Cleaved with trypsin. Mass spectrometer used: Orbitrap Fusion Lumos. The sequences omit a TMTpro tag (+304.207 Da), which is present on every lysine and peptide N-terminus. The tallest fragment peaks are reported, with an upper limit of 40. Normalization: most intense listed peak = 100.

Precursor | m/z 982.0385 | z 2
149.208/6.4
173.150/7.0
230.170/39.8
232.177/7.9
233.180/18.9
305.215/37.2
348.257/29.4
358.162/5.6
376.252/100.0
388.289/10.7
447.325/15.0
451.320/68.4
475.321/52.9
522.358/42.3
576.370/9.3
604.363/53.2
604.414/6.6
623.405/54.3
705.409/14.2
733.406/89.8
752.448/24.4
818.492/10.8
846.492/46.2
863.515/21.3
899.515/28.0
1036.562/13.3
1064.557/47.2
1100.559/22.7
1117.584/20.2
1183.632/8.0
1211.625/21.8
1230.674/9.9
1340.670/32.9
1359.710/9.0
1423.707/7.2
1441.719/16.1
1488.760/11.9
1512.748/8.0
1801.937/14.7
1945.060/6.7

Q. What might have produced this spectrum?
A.
* AVEEIW(diox)FETAK [fairly confident, 90%]

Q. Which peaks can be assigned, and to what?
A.
376.252: b1
733.406: b4
451.320: y1
623.405: y3
604.363: b3
475.321: b2
1064.557: b6
846.492: b5
522.358: y2
305.215: cleaved tag
1340.670: b8
348.257: a1
899.515: y5
752.448: y4
1100.559: y6-NH3
1211.625: b7
1117.584: y6
1441.719: b9
447.325: a2
705.409: a4
1036.562: a6
1488.760: y9
818.492: a5
1230.674: y7
576.370: a3
1359.710: y8
1183.632: a7
1512.748: b10
1423.707: b9-H2O
358.162: int VEE

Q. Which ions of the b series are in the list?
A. b1, b2, b3, b4, b5, b6, b7, b8, b9 and b10.

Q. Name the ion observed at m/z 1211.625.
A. The ion b7 gives the peak at m/z 1211.625; it corresponds to the first 7 residues (AVEEIWF), charge 1+.

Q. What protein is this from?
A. Hydroxylysine kinase (Hykk, Q5U5V2), residues 358 to 368.